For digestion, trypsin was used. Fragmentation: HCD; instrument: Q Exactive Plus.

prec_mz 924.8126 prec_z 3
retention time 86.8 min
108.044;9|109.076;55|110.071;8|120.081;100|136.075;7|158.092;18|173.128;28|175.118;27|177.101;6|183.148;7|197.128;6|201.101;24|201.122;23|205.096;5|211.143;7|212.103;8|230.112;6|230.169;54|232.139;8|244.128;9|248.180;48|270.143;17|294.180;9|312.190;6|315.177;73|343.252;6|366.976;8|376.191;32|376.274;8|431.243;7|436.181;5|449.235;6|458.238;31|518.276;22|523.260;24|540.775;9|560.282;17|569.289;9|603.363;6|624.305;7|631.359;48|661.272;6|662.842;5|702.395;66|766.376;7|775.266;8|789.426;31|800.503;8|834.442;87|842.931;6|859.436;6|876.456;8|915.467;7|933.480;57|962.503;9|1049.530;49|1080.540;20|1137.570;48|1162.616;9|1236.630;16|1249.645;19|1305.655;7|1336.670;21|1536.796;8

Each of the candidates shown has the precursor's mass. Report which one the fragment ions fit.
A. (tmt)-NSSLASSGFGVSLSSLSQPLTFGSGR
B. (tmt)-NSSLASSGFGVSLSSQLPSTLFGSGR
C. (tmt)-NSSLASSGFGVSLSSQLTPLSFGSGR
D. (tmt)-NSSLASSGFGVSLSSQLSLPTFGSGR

(tmt)-NSSLASSGFGVSLSSLSQPLTFGSGR, candidate A. The b and y ions that match come to 22 for A, 18 for B, 18 for C and 20 for D.

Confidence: 99%
Annotated peaks:
120.081,imm. F
158.092,y1-NH3+
173.128,SL-CO internal
175.118,y1+
177.101,GF-CO internal
183.148,PL-CO internal
201.122,SL internal
205.096,GF internal
211.143,PL internal
230.169,whole tag
232.139,y2+
244.128,GVS internal
294.180,PLT-H2O internal
312.190,PLT internal
376.191,y4+
431.243,b2+
518.276,b3+
523.260,y5+
603.363,a4+
624.305,y6+
631.359,b4+
702.395,b5+
789.426,b6+
834.442,y8+
859.436,b7-NH3+
876.456,b7+
915.467,b8-H2O+
933.480,b8+
962.503,y9+
1049.530,y10+
1080.540,b9+
1137.570,b10+
1162.616,y11+
1236.630,b11+
1249.645,y12+
1305.655,b12-H2O+
1336.670,y13+
1536.796,y15+